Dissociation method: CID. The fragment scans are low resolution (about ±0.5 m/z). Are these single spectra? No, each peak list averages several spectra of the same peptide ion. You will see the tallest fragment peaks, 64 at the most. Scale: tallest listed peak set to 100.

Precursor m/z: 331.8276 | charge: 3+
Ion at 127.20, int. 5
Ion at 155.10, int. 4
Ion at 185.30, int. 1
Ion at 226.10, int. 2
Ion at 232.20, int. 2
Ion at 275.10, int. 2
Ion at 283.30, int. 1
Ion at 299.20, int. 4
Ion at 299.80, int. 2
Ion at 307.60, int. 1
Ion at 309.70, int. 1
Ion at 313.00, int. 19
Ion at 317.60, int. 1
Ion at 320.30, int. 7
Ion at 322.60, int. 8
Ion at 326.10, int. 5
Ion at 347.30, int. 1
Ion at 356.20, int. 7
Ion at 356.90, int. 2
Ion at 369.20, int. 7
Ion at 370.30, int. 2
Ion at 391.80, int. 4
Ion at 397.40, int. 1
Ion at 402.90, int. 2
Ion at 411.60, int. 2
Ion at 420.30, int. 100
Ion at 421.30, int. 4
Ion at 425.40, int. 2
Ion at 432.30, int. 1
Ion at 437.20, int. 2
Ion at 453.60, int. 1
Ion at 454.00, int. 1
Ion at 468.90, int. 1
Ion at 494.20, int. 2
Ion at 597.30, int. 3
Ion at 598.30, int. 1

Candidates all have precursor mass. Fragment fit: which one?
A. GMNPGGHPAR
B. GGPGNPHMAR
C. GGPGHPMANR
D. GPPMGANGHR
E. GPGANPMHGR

Which one? E, GPGANPMHGR. b and y ion matches: 3 for A, 2 for B, 3 for C, 5 for D and 13 for E.

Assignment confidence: 99%
Assignments: [(369.20, "y3"), (597.30, "y5"), (299.20, "y5++"), (356.20, "y6++"), (391.80, "y7++"), (420.30, "y8++"), (155.10, "b2"), (127.20, "a2"), (313.00, "y9+++ or b7++"), (370.30, "y3 M+1"), (598.30, "y5 M+1")]